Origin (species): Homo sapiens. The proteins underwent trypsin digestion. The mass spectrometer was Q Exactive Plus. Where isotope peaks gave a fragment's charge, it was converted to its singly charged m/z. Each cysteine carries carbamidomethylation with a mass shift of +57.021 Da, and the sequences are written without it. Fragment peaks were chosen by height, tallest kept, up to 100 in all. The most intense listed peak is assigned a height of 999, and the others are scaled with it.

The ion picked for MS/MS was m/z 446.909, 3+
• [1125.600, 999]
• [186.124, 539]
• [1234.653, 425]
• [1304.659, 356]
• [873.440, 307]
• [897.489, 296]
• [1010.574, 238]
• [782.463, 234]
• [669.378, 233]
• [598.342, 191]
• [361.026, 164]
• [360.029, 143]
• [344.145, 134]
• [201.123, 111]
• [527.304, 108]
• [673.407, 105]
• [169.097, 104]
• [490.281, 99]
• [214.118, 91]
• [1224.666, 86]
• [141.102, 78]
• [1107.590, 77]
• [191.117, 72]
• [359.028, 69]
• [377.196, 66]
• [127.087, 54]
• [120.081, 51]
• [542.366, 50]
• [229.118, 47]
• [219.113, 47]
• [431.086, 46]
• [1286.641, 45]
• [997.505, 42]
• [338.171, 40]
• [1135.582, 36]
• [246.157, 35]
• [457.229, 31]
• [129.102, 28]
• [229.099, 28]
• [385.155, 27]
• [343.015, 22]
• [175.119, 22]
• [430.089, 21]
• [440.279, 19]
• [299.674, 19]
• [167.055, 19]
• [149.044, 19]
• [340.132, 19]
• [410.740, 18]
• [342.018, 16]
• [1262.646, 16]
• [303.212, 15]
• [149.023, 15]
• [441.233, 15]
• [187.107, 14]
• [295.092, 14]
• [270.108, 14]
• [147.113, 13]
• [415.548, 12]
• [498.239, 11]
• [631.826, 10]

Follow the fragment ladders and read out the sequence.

The uncharged mass of the precursor at m/z 446.909 (3+) is 1337.705 Da.

y-ion ladder, read starting at the C-terminus, from H2O plus a proton (19.018):
y1 147.113: +128.095 = K
y2 303.212: +156.099 = R
y4 527.304: +224.092 = a mass that would fit H + S
y5 598.342: +71.038 = A
y6 669.378: +71.036 = A
y7 782.463: +113.085 = L/I
y8 897.489: +115.026 = D
y9 1010.574: +113.085 = L/I
y10 1125.600: +115.026 = D
y11 1224.666: +99.066 = V
MH+ exceeds the last y ion by 114.05, corresponding to N

That gives NVDLDLAA(224.092 Da)RK; these steps do not settle the rest. L = Leu or Ile.

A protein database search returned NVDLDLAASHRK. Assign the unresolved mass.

224.092: SH, 224.091 by calculation
The peptide's calculated mass is 1337.705 Da.

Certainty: 99%
Labelled peaks: {"129.102": "y(1)-H2O", "147.113": "y(1)", "186.124": "a(2)", "201.123": "internal-DL-CO", "214.118": "b(2)", "229.118": "internal-DL", "299.674": "y(5)^2", "303.212": "y(2)", "344.145": "internal-DLD", "441.233": "parent-NH3^3", "457.229": "internal-DLDL", "527.304": "y(4)", "598.342": "y(5)", "669.378": "y(6)", "782.463": "y(7)", "897.489": "y(8)", "1010.574": "y(9)", "1107.590": "y(10)-H2O", "1125.600": "y(10)", "1224.666": "y(11)"}